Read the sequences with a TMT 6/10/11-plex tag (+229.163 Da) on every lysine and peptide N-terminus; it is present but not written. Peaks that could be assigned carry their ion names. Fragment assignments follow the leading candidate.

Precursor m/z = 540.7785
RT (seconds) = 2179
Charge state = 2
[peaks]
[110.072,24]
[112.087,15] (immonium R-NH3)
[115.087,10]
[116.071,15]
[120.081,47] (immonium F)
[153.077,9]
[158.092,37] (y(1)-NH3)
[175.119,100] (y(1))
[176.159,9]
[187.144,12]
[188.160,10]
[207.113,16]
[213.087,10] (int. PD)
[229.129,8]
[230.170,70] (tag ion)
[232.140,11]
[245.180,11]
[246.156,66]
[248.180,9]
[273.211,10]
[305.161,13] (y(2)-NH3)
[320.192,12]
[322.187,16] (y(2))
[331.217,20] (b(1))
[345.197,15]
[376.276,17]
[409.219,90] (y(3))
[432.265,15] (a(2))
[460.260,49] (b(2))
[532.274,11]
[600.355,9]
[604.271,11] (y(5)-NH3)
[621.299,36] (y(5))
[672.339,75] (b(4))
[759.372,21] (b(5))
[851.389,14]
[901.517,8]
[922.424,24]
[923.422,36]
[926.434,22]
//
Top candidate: TEPDSFR
How sure: high, 99%
Intensity explained: 62%; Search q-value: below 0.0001; Protein: Leiomodin-3 (LMOD3, A0A3Q2I5W3); Location: 487-493; Organism: Equus caballus; Precursor neutral mass: 1079.542 Da

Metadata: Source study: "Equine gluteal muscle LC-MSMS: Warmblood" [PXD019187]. Species of origin: Equus caballus. Conditions of this sample: strain: Warmblood; material: gluteus medius muscle; mixed groups: myofibrillar myopathy and control horses in one TMT10 set; extract: RIPA buffer protein extract, tryptic peptides. Proteins were digested with trypsin. Mass spectrometer used: Q Exactive HF.